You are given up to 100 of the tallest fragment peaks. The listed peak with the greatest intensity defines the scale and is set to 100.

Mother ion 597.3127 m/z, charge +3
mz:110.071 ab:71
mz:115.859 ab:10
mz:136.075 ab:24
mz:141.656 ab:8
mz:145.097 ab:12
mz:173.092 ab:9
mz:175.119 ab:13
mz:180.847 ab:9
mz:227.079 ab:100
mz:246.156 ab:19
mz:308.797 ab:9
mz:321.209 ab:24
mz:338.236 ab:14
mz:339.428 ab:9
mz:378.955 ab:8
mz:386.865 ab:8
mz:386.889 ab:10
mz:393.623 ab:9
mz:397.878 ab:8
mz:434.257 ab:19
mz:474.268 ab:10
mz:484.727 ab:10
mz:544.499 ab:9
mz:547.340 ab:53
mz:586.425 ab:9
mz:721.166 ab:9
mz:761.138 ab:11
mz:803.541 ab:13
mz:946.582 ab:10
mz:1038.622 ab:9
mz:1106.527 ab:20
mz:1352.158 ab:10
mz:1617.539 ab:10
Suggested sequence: [+304.2071]-ELHDSTTIDVEAR
How sure: firm, 99%
PTMs: a TMTpro tag on the N-terminus
Molecular formula: C69[13C]7H125N19[15N]2O28
Calculated monoisotopic mass: 1788.9178 Da
Mass error: -0.9 ppm
Share of listed intensity explained: 36%
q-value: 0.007
Residues whose order the peaks leave open: D4-D9, V10-E11
What each peak is:
mz,ion
175.12,y1
246.16,y2
474.27,y4
1106.53,y10
434.26,b1
547.34,b2
110.07,imm(H)

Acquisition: Digestion enzyme: trypsin. The mass spectrometer was Orbitrap Exploris 480. The software merged each recognised isotope cluster into one peak at charge 1.